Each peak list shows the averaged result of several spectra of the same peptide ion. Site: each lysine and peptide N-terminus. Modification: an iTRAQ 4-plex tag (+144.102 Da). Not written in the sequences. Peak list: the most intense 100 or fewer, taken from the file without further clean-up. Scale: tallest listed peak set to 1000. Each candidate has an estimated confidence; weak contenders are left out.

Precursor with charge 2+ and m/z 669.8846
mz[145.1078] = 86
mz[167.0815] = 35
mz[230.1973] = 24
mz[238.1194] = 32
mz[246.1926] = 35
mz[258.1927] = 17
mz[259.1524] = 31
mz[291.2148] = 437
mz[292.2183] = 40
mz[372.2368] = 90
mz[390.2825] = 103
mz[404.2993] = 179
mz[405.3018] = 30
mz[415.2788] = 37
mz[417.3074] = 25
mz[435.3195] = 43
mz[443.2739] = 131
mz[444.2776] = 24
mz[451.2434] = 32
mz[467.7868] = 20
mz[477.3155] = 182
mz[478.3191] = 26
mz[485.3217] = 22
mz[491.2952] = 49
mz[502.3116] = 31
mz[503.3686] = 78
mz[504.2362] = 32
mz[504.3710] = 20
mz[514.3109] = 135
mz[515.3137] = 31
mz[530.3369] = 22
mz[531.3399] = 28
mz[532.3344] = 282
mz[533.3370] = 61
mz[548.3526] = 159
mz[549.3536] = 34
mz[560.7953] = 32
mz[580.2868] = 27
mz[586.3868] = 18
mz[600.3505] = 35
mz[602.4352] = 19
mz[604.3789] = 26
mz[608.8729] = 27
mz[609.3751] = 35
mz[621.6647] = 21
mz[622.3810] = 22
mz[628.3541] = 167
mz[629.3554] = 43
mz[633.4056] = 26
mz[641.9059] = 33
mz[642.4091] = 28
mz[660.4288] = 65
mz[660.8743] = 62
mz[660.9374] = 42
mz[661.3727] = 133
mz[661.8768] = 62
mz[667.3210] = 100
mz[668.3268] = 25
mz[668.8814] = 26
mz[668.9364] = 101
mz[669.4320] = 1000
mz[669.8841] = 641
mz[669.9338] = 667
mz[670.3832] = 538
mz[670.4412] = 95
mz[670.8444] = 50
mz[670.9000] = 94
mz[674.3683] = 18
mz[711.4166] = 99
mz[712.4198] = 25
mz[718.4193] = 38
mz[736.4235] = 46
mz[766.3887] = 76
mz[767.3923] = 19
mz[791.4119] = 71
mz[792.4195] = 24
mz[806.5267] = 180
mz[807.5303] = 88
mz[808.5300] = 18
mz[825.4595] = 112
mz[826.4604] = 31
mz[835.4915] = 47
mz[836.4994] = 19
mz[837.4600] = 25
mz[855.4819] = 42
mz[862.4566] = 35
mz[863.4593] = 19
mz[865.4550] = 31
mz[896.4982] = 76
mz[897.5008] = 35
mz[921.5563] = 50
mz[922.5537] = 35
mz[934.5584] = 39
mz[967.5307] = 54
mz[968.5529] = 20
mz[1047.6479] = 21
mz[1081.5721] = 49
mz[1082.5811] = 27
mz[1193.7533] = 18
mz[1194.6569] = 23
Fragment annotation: parent++ 669.8841 | parent++ M+1 670.3832 | y1+ 291.2148 | y3+ 477.3155 | b5+ 628.3541 | y4+ 548.3526 | b4+ 514.3109 | parent-NH3++ 661.3727 | b3+ 443.2739 | y6+ 825.4595 | y2+ 390.2825 | y5+ 711.4166 | b2+ 372.2368 | tag ion 145.1078 | y7+ 896.4982 | b6+ 791.4119 | parent-H2O++ 660.8743 | parent-NH3++ M+1 661.8768 | y8+ 967.5307 | y9+ 1081.5721 | b5+ M+1 629.3554 | y1+ M+1 292.2183 | a3+ 415.2788 | b7+ 862.4566 | y7+ M+1 897.5008 | a5+ 600.3505 | y4+ M+1 549.3536 | b4+ M+1 515.3137 | y6+ M+1 826.4604 | y9+ M+1 1082.5811 | y3+ M+1 478.3191 | y5+ M+1 712.4198 | a1+ 230.1973 | b6+ M+1 792.4195 | b3+ M+1 444.2776 | y4-H2O+ 530.3369 | b7+ M+1 863.4593 | b1+ 258.1927
Match: INAANYASVK
Match confidence: confident, 99%
Runners-up: nothing close
Mods: only the fixed ones; Formula: C54[13C]6H99N15[15N]2O17; Explained intensity: 47%; Cleavages seen: 9 of 9; Residues the ladder does not order: none

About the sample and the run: The origin of the sample is Plasmodium falciparum. The spectra were recorded with HCD fragmentation.